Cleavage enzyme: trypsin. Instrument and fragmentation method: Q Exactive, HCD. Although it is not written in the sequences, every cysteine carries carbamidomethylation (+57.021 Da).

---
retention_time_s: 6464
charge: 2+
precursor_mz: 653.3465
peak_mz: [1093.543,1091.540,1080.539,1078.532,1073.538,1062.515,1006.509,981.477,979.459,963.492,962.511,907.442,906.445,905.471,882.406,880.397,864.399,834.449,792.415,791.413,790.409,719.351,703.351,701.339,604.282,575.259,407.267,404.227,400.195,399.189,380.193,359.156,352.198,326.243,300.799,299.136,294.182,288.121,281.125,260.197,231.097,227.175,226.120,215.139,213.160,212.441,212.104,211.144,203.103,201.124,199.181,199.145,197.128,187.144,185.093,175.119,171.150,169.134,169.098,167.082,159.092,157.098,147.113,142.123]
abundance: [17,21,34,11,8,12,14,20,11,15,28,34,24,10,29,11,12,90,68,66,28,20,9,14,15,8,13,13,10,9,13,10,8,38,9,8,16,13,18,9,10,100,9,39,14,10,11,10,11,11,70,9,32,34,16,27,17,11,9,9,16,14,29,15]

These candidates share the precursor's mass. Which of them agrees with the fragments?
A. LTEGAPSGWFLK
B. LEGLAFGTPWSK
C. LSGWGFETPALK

Answer: A (LTEGAPSGWFLK).

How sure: 99%
Annotated peaks: 147.113 is y1 | 159.092 is Imm-W | 187.144 is a2 | 197.128 is b2-H2O | 215.139 is b2 | 226.120 is GAP internal | 260.197 is y2 | 288.121 is TEG internal | 359.156 is TEGA internal | 407.267 is y3 | 575.259 is PSGWF internal | 834.449 is y7 | 962.511 is y9 | 1073.538 is y10-H2O | 1091.540 is y10